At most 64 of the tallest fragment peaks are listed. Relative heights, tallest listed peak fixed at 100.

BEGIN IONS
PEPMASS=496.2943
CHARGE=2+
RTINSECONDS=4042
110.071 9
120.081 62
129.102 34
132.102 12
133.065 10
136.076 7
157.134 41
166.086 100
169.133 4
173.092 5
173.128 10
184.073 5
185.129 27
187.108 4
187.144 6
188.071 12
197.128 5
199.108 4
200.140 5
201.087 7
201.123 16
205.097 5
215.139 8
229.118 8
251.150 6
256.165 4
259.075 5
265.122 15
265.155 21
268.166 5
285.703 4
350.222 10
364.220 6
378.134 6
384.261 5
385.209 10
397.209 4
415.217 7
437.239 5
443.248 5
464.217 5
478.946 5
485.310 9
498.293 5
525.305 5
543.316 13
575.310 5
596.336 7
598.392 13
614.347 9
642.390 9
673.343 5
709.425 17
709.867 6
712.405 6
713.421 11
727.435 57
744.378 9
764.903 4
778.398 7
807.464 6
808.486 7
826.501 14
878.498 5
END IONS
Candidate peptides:
  IAKATIEVF, probability 0.99
Modifications: none
Formula: C47H78N10O13
Calculated mass: 990.5750 Da
Precursor mass error: -0.9 ppm
Explained intensity: 59%
Bond coverage: 7 of 8
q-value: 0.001
Order taken from the database: K3-A4
Annotation:
y(1) 166.086
imm. F 120.081
b(7) 727.435
a(2) 157.134
b(2) 185.129
y(2) 265.155
b(7)-H2O 709.425
internal EV-CO 201.123
b(8) 826.501
b(6) 598.392
b(5) 485.310
internal TI 215.139
internal EV 229.118
b(8)-H2O 808.486
internal ATIE 415.217
y(7) 807.464
b(7)^2 364.220
internal TI-CO 187.144
y(8) 878.498
internal TIEV 443.248
internal AK 200.140
internal TI-H2O 197.128
b(4) 384.261
internal AT 173.092

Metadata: Sample from Homo sapiens. Conditions of this sample: extract: HLA-I bound peptides (immunoprecipitation). Keep in mind that nobody digested this sample with a protease before measuring it. Fragment spectra were generated by HCD and measured on Orbitrap Fusion Lumos.